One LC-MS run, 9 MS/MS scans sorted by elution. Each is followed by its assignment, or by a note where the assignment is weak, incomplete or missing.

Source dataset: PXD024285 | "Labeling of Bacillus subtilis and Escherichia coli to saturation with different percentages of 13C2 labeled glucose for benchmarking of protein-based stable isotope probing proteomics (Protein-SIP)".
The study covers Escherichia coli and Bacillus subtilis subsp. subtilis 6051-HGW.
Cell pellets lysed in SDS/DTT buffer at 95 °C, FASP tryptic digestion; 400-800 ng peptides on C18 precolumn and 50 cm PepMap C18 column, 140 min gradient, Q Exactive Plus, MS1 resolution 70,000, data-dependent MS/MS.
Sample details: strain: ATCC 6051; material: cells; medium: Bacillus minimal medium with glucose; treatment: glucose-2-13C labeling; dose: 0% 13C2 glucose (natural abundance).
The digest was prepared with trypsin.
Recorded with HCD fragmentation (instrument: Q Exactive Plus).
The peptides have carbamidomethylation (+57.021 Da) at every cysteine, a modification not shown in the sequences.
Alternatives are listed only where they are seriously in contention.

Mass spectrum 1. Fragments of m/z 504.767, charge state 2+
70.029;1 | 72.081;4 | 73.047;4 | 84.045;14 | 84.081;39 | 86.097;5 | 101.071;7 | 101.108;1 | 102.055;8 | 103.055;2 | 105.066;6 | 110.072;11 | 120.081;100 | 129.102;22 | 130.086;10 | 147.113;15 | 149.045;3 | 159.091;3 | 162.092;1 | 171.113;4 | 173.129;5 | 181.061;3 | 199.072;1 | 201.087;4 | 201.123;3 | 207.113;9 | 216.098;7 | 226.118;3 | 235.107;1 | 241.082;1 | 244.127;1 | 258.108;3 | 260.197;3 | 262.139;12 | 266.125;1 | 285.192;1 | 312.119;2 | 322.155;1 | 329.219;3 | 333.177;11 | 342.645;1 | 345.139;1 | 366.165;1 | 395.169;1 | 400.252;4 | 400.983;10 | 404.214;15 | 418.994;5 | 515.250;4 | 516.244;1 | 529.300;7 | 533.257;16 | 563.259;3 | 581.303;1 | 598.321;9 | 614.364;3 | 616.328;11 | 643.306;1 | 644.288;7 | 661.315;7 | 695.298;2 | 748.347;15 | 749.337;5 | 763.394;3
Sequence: HQEPAWLK (90%)
Fragment matches: 84.045 E-H2O immonium, 84.081 K-NH3 immonium, 86.097 L/I immonium, 101.071 Q immonium, 101.108 K immonium, 102.055 E immonium, 110.072 H immonium, 129.102 y1-H2O, 130.086 y1-NH3, 147.113 y1, 159.091 W immonium, 260.197 y2, 266.125 b2, 366.165 b6-H2O²⁺, 395.169 b3, 563.259 b5, 614.364 y5, 749.337 b6
Likely also present: KTVAESFSQEAADK, charge 3, m/z 504.25; its peaks: 262.139 y2, 329.219 b3, 333.177 y3, 400.252 b4, 404.214 y4, 529.300 b5, 533.257 y5, 616.328 b6, 661.315 y6, 748.347 y7, 763.394 b7

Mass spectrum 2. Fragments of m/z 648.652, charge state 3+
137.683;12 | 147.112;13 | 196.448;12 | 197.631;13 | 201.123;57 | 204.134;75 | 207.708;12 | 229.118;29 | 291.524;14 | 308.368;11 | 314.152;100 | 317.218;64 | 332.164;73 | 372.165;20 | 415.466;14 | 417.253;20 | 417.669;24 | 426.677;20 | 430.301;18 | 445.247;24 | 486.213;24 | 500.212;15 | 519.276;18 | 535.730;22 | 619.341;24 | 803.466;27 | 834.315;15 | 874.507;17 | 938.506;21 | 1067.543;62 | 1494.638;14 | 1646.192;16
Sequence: HTHGTGCTFAAALTAQTAK (90%)
Fragment matches: 147.112 y1, 201.123 y2-NH3, 417.669 b8-H2O²⁺, 426.677 b8²⁺, 500.212 b9²⁺, 535.730 b10²⁺, 619.341 y6, 803.466 y8, 874.507 y9

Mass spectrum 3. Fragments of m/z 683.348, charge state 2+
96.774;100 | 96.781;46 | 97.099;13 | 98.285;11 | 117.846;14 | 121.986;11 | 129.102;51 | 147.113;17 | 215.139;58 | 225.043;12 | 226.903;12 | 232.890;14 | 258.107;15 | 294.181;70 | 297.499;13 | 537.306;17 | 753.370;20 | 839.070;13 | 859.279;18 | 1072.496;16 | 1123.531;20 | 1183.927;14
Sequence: ELEQLTDKDFK (90%)
Fragment matches: 129.102 y1-H2O, 147.113 y1, 215.139 a2, 294.181 y2, 537.306 y4, 753.370 y6, 1072.496 b9

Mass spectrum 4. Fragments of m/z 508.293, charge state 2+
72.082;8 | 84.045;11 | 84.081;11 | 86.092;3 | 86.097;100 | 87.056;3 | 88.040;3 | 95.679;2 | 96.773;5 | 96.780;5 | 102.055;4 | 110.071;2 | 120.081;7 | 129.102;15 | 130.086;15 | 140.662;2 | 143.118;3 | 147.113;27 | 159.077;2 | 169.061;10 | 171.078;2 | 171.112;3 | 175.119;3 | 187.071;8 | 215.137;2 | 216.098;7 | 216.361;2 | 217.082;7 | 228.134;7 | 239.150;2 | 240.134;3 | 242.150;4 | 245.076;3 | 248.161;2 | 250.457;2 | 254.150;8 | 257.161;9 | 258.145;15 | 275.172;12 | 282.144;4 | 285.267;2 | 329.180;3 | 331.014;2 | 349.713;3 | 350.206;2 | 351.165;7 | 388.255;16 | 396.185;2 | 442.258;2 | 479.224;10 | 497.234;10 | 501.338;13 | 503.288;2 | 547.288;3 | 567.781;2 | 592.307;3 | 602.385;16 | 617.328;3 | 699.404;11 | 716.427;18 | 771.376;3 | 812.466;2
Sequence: EGLNTLLQK (99%)
Fragment matches: 84.045 E-H2O immonium, 84.081 K-NH3 immonium, 86.097 L/I immonium, 87.056 N immonium, 102.055 a1, 129.102 y1-H2O, 130.086 y1-NH3, 143.118 int. GL-CO, 147.113 y1, 159.077 a2, 169.061 b2-H2O, 171.112 int. GL, 187.071 b2, 215.137 int. TL, 216.098 int. NT, 228.134 int. LN, 242.150 int. LQ, 257.161 y2-H2O, 258.145 y2-NH3, 275.172 y2, 282.144 b3-H2O, 329.180 int. LNT, 349.713 y6-H2O²⁺, 350.206 y6-NH3²⁺, 388.255 y3, 396.185 b4-H2O, 497.234 b5-H2O, 501.338 y4, 602.385 y5, 699.404 y6-NH3, 716.427 y6

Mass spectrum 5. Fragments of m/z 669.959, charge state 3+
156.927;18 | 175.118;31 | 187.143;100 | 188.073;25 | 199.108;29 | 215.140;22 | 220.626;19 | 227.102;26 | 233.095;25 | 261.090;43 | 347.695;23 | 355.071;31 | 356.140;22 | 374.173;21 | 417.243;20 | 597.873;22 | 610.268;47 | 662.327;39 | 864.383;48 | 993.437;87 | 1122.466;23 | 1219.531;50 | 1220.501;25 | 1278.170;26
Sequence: MEIGSAEAPEESDNMEIR (99%)
Fragment matches: 175.118 y1, 199.108 int. PE-CO, 227.102 int. PE, 233.095 a2, 261.090 b2, 374.173 b3, 417.243 y3, 610.268 y10²⁺, 662.327 y5, 864.383 y7, 993.437 y8, 1122.466 y9, 1219.531 y10

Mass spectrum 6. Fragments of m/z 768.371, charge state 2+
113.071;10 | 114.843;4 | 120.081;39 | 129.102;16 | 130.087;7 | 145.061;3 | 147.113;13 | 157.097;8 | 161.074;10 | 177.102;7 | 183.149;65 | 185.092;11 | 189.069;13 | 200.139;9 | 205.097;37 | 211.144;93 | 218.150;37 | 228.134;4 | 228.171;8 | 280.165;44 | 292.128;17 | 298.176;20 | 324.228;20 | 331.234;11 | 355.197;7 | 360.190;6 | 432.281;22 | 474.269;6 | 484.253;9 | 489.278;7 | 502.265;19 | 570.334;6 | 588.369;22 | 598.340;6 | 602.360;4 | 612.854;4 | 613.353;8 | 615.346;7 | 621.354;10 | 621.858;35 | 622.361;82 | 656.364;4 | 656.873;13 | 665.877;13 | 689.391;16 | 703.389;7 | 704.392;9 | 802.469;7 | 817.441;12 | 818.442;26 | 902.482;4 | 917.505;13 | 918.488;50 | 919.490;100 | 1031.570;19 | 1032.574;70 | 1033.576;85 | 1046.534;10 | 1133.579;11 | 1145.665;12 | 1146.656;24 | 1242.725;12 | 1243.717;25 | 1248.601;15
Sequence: GMVDSEDLSLNISR (90%)
Fragment matches: 161.074 a2, 189.069 b2, 489.278 y4, 602.360 y5, 689.391 y6, 802.469 y7, 917.505 y8, 1046.534 y9, 1133.579 y10, 1248.601 y11

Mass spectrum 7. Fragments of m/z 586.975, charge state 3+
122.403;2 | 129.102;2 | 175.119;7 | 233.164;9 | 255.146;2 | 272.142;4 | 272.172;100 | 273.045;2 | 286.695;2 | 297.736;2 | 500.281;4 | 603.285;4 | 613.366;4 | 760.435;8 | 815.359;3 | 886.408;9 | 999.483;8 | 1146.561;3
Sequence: DMKDLPDALFIIDPR (99%)
Fragment matches: 175.119 y1, 255.146 y2-NH3, 272.172 y2, 500.281 y4, 603.285 b5, 613.366 y5, 760.435 y6, 815.359 b7, 999.483 b9, 1146.561 b10

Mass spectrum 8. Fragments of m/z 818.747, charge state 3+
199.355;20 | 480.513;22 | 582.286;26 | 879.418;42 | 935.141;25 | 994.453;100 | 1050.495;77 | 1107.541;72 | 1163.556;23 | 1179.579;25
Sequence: LAQAVM(+15.99)YGAEIIAIDGNFDDALK (60%); or none of these (40%)
Fragment matches: 879.418 y8, 994.453 y9, 1050.495 b10, 1107.541 y10, 1163.556 b11

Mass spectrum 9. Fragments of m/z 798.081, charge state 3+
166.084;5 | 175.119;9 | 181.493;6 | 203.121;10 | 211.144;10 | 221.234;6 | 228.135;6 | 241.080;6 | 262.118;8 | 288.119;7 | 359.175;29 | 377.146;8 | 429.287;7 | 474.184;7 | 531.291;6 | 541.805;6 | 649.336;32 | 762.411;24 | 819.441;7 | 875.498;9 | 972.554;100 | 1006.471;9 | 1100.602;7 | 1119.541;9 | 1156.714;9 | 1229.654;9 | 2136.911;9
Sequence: MVQLTFVGESAEQPLITEMIR (90%)
Fragment matches: 175.119 y1, 203.121 a2, 211.144 int. PL, 228.135 int. VQ, 288.119 int. ESA, 359.175 b3, 541.805 y9-H2O²⁺, 649.336 y5, 762.411 y6, 819.441 b7, 875.498 y7, 972.554 y8, 1100.602 y9, 1229.654 y10